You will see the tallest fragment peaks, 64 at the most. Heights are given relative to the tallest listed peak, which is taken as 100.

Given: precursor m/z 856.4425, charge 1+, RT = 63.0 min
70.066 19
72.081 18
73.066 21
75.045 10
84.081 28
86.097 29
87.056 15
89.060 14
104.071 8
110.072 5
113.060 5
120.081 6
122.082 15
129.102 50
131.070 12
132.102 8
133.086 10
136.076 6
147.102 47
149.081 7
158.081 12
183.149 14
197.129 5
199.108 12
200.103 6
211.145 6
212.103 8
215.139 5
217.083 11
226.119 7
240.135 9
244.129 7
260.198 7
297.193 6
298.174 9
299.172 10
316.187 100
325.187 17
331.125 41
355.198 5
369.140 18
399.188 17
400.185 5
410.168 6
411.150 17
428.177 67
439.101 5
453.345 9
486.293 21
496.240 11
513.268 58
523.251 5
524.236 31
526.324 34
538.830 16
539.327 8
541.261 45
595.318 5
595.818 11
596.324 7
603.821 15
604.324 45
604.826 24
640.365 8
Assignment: SENPLPTV
Posterior probability: 0.95
Mods: none
Molecular formula: C37H61N9O14
Calculated monoisotopic mass: 855.4338 Da
Mass error: +1.7 ppm
Backbone bonds with an ion: 4 of 7
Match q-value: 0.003
Species: Homo sapiens
Residues whose order the peaks leave open: S1-E2, P6-V8
Interpreted peaks:
- imm(P), 70.066
- imm(V), 72.081
- imm(L/I), 86.097
- imm(N), 87.056
- b2, 217.083
- y3-H2O, 298.174
- y3, 316.187
- int. NPL, 325.187
- b3, 331.125
- a4, 400.185
- b4-H2O, 410.168
- b4-NH3, 411.150
- b4, 428.177
- a5, 513.268
- b5-H2O, 523.251
- b5-NH3, 524.236
- y5, 526.324
- b5, 541.261
- y6, 640.365

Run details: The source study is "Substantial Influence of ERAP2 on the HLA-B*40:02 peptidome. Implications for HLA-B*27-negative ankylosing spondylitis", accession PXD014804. Sample: Homo sapiens. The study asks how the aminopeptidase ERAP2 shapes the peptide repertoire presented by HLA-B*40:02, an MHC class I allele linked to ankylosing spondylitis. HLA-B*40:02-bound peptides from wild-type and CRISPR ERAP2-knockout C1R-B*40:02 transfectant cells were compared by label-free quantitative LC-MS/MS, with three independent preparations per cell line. Sample conditions: strain: HMy2.C1R transfected with HLA-B*40:02; material: B lymphoblastoid cells; extract: HLA class I-bound peptides (W6/32 immunoaffinity, acid elution). No protease digestion was performed before the peptides were measured. Measured on Q Exactive (HCD).